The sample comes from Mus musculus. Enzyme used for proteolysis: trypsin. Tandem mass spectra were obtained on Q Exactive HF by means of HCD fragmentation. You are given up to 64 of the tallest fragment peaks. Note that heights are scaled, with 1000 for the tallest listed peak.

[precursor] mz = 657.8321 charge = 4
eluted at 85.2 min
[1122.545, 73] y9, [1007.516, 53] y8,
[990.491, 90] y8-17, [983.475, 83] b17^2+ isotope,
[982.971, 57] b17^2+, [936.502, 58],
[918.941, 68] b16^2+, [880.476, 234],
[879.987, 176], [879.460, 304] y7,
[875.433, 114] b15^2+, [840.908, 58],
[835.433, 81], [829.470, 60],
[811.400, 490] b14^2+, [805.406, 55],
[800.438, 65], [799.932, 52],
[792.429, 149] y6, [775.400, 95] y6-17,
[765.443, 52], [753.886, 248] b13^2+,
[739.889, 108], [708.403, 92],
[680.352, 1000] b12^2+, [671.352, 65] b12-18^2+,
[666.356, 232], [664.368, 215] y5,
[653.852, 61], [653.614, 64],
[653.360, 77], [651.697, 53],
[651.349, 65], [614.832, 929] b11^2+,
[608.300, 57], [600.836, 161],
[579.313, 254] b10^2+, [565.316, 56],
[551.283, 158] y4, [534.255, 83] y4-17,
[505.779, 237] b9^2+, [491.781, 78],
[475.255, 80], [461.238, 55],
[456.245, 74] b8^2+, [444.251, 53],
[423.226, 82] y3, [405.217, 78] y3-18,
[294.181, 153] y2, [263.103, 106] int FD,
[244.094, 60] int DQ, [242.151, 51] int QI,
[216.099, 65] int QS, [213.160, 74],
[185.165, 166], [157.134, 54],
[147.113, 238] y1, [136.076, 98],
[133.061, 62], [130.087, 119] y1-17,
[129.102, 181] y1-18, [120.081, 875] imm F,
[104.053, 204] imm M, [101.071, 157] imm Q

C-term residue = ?
K (lysine).

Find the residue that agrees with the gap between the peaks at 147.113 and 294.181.
A residue mass of 147.068, that of phenylalanine (F), matches the observed gap of 147.068.

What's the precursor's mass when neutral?
2627.299 Da, i.e. (m/z − 1.00728) × 4.

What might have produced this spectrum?
RPQRATSNVFAMFDQSQIQEFK
How sure: 99%

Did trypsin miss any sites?
It contains 1, located after R4.

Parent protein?
Myosin regulatory light chain 12B (Myl12b, Q3THE2), residues 14 to 35 (shared; other genes: 4).

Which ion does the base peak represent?
The signal at m/z 680.352 corresponds to b12^2+, namely the first 12 residues (RPQRATSNVFAM), charge 2+.